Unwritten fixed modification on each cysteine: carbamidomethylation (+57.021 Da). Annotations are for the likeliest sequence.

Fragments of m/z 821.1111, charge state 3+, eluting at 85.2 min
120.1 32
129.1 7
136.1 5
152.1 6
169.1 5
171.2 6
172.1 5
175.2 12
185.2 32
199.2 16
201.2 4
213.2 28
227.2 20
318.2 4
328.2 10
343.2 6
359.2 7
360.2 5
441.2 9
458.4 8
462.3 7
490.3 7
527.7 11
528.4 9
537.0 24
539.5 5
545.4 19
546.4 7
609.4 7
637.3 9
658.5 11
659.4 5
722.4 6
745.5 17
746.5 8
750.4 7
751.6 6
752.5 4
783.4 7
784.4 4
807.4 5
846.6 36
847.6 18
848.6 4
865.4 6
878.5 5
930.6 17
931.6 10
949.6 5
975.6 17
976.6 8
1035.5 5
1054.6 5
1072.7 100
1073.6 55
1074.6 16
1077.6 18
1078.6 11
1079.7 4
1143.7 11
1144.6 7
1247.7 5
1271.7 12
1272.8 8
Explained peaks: 175.2 [y1+ +R]; 359.2 [y3+ +LA]; 458.4 [y4+ +V]; 545.4 [y5+ +S]; 658.5 [y6+ +L]; 745.5 [y7+ +S]; 846.6 [y8+ +T]; 975.6 [y9+ +E]; 1072.7 [y10+ +P]; 537.0 [y10++]; 1143.7 [y11+ +A]; 1271.7 [y13+ +GA]; 213.2 [b2+ +LV]; 441.2 [b4+ +LD]; 783.4 [b8+]; 930.6 [b9+ +F]; 1077.6 [b10+ +F]; 1247.7 [b12+ +LG]; 528.4 [y5-NH3+]; 1054.6 [y10-H2O+]; 185.2 [a2+]; 120.1 [immonium F]; 546.4 [y5+ 13C]; 659.4 [y6+ 13C]; 746.5 [y7+ 13C]; 784.4 [b8+ 13C]; 847.6 [y8+ 13C]; 931.6 [b9+ 13C]; 976.6 [y9+ 13C]; 1073.6 [y10+ 13C]; 1078.6 [b10+ 13C]; 1144.6 [y11+ 13C]; 1272.8 [y13+ 13C]
Best match: LVLDPGMGFFLGAAPETSLSVLAR, probability 0.99
Modifications: none
Backbone bonds with an ion: 17 of 23
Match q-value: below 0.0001
Observed mass: 2460.311 Da
Order taken from the database: L1-V2, L3-D4, P5-G8, L22-A23

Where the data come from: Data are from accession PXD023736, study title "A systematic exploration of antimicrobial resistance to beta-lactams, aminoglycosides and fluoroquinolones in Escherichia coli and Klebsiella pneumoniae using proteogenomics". Source species: Escherichia coli. Sample details: material: cell pellet; medium: Mueller-Hinton II broth; time: overnight culture. Digestion was done with trypsin. How were the spectra acquired? On Orbitrap Fusion Lumos, using HCD. MS2 resolution: low (0.5 m/z tolerance).